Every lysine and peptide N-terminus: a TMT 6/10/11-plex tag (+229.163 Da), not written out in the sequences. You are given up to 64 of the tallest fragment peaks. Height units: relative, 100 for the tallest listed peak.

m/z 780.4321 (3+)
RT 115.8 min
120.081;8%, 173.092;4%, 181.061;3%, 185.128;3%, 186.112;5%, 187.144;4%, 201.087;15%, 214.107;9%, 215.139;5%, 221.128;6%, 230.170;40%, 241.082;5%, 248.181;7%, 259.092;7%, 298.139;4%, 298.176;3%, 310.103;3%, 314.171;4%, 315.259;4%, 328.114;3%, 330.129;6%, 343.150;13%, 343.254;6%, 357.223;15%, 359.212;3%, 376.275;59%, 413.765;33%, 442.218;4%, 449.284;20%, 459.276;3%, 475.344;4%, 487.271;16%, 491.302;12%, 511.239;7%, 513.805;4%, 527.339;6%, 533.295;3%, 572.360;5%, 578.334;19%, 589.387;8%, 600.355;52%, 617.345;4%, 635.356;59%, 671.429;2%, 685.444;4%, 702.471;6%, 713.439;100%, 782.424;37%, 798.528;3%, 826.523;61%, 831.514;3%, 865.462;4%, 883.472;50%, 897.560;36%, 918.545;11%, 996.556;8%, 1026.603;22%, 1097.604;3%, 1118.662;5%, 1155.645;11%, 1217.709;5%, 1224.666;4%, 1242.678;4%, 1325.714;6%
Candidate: EGAILLAEESTITFGSDK, secure, 99%
Modifications: only the fixed ones
Explained intensity: 77%
Bond coverage: 16 of 17
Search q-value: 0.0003
Protein: Protein amnionless (Amnionless, Q9VPN2)
Taxon: Drosophila melanogaster
Observed mass: 2338.274 Da
Residues the ladder does not order: G2-A3
Assignments: immonium F = 120.081, internal AE-CO = 173.092, internal AI = 185.128, internal TI-CO = 187.144, internal AE = 201.087, internal TI = 215.139, cleaved tag = 230.170, internal EE-H2O = 241.082, internal EE = 259.092, internal LAE = 314.171, internal AEE = 330.129, b1 = 359.212, y1 = 376.275, a3 = 459.276, b3 = 487.271, y2 = 491.302, a4 = 572.360, y3 = 578.334, b4 = 600.355, y4-H2O = 617.345, y4 = 635.356, a5 = 685.444, b5 = 713.439, y5 = 782.424, a6 = 798.528, b6 = 826.523, y6-H2O = 865.462, y6 = 883.472, b7 = 897.560, y7 = 996.556, b8 = 1026.603, y8 = 1097.604, b9 = 1155.645, b10-H2O = 1224.666, b10 = 1242.678, b11-H2O = 1325.714

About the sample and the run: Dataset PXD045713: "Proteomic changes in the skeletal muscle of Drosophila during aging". The biological material was derived from Drosophila melanogaster. Digestion: trypsin. Measured on Orbitrap Fusion (HCD).